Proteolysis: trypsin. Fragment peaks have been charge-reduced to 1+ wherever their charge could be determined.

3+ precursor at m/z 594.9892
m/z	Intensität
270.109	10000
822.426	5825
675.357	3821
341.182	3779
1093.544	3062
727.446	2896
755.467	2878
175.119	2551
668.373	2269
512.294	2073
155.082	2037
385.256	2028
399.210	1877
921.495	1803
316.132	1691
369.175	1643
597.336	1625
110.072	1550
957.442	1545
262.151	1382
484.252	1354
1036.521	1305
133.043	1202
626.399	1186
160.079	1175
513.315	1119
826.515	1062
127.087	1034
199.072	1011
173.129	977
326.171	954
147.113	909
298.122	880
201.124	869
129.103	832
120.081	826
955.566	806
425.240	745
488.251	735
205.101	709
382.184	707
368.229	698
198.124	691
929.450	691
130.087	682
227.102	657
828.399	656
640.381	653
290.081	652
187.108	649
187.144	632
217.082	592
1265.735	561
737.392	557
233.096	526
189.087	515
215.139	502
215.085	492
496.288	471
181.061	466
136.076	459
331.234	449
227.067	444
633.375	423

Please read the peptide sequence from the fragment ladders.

The 3+ precursor at m/z 594.9892 corresponds to a neutral mass of 1781.946 Da.

y ions, from the C-terminus, starting at water plus a proton (19.018):
y1 175.119: +156.101 = R
y3 385.256: +210.137 = a gap (could be L/I + P, in either order)
y4 513.315: +128.059 = Q
y5 626.399: +113.084 = L/I
y6 727.446: +101.047 = T
y7 826.515: +99.069 = V
y8 955.566: +129.051 = E
Whole peptide (MH+) minus the last y ion: 827.39 = an open gap

b series (read from the N-terminus; start 1.007, a proton):
b? 484.252: +483.245 = an open gap
b? 597.336: +113.084 = L/I
b? 668.373: +71.037 = A
b? 828.399: +160.026 = C(+57.02)
b? 957.442: +129.043 = E

That gives {483.245}LAC[Carbamidomethyl]EVTLQ{210.137}R; these steps do not settle the rest. L = Leu or Ile.

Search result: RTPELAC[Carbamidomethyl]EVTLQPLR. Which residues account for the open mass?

The gap of 483.245 is RTPE, calculated 483.244.
The gap of 210.137 is PL, calculated 210.137.
Its calculated mass is 1781.946 Da, and the precursor gives 1781.946.

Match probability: 99%
Peaks accounted for: 175.119: y1+ | 385.256: y3+ | 513.315: y4+ | 626.399: y5+ | 727.446: y6+ | 826.515: y7+ | 955.566: y8+ | 484.252: b4+ | 597.336: b5+ | 668.373: b6+ | 828.399: b7+ | 957.442: b8+ | 368.229: y3-NH3+ | 496.288: y4-NH3+ | 640.381: a6+ | 929.450: a8+ | 133.043: Imm-C(cam)